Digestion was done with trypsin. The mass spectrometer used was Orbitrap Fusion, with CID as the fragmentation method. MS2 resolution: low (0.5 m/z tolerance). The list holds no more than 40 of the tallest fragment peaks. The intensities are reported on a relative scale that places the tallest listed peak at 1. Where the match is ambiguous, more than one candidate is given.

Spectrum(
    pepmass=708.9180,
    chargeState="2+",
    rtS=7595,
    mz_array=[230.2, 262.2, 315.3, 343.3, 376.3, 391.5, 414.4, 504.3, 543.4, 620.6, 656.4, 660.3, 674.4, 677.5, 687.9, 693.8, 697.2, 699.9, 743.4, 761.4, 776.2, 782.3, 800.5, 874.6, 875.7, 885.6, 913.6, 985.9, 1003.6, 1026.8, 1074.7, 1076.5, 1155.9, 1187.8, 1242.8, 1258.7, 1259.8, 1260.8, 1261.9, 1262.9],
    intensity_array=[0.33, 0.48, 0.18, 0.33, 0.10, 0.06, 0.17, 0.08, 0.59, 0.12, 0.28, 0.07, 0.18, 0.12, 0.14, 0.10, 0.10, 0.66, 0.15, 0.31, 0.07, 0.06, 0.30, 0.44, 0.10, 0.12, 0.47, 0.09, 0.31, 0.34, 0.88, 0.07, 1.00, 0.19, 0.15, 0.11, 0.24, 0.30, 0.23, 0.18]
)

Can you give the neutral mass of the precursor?
1415.821 Da, from (m/z − 1.00728) × 2.

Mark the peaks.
[(262.2, "y2"), (504.3, "y4"), (674.4, "y6"), (761.4, "y7"), (874.6, "y8"), (1003.6, "y9"), (1074.7, "y10"), (343.3, "b1"), (414.4, "b2"), (543.4, "b3"), (800.5, "b6"), (913.6, "b7"), (1026.8, "b8"), (1155.9, "b9"), (1242.8, "b10"), (782.3, "b6-H2O"), (315.3, "a1"), (885.6, "a7"), (656.4, "b4 or y6-H2O"), (743.4, "b5 or y7-H2O"), (699.9, "precursor-H2O^2"), (875.7, "y8 iso1")]

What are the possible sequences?
(+229.16)-IAELSGLLESR
How sure: 0.99

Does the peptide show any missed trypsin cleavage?
Missed cleavages: none.